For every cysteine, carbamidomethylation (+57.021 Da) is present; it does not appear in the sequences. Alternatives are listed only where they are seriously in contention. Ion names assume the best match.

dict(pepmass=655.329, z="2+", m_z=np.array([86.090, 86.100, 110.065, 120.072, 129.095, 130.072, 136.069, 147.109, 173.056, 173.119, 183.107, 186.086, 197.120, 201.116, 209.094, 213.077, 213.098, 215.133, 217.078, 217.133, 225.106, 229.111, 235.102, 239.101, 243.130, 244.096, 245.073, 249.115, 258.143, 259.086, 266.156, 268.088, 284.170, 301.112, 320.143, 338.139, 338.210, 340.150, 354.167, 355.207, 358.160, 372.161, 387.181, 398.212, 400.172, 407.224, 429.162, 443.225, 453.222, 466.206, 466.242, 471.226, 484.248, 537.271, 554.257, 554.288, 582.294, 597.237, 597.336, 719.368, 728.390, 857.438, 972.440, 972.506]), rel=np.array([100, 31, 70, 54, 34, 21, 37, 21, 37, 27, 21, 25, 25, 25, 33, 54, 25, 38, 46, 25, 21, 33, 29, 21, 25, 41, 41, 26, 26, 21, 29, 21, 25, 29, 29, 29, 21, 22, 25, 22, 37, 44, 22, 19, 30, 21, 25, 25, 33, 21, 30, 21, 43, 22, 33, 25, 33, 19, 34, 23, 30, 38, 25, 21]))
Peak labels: y2 +HK 284.170 | y3 +A 355.207 | y4 +E 484.248 | y5 +L 597.336 | y8 +DEM 972.440 | b3 +(pyro)-QIL 338.210 | y4-H2O 466.242
Putative peptide: (pyro)-QILDEMLEAHK - strong, 90%
Calculated mass: 1308.6384 Da
Protein: Probable 6-phospho-beta-glucosidase (licH, P46320)

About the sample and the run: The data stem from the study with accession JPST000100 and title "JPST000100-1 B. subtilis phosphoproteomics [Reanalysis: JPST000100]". Derived from Bacillus subtilis. Conditions of this sample: extract: phosphopeptide enrichment. The protease here was trypsin. Acquired on TripleTOF 5600.